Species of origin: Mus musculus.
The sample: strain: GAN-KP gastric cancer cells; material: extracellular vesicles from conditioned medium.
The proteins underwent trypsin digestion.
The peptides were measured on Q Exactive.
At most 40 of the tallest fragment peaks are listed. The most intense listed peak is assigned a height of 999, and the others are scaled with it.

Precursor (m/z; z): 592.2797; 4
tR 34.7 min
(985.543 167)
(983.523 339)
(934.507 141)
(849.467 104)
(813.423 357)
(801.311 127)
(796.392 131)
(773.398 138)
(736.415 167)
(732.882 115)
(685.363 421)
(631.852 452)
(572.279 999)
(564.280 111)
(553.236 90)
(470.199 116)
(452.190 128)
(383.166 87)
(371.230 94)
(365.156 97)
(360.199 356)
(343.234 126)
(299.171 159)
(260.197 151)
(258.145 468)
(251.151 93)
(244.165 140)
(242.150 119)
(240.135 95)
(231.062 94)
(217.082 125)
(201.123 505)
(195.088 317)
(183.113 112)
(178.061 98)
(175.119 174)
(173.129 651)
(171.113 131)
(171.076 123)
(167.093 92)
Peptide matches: {"GHSTSTDDTSDPTSKEFEALIK": "90%"}
Modified residues: none
Precursor mass error: -1.0 ppm
Explained intensity: 21%
Backbone bonds with an ion: 7 of 21
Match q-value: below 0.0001
Source protein: Carboxypeptidase D (Cpd, O89001)
Position in protein: 885-906
Measured neutral mass: 2365.090 Da
Assignments:
(985.543 167) ?
(983.523 339) ?
(934.507 141) ?
(849.467 104) y7
(813.423 357) ?
(801.311 127) ?
(796.392 131) ?
(773.398 138) ?
(736.415 167) ?
(732.882 115) y13++
(685.363 421) ?
(631.852 452) y11++
(572.279 999) ?
(564.280 111) ?
(553.236 90) b6-H2O
(470.199 116) b5
(452.190 128) b5-H2O
(383.166 87) b4
(371.230 94) ?
(365.156 97) b4-H2O
(360.199 356) ?
(343.234 126) ?
(299.171 159) ?
(260.197 151) y2
(258.145 468) ?
(251.151 93) ?
(244.165 140) ?
(242.150 119) ?
(240.135 95) ?
(231.062 94) ?
(217.082 125) ?
(201.123 505) ?
(195.088 317) b2
(183.113 112) ?
(178.061 98) ?
(175.119 174) ?
(173.129 651) ?
(171.113 131) ?
(171.076 123) ?
(167.093 92) a2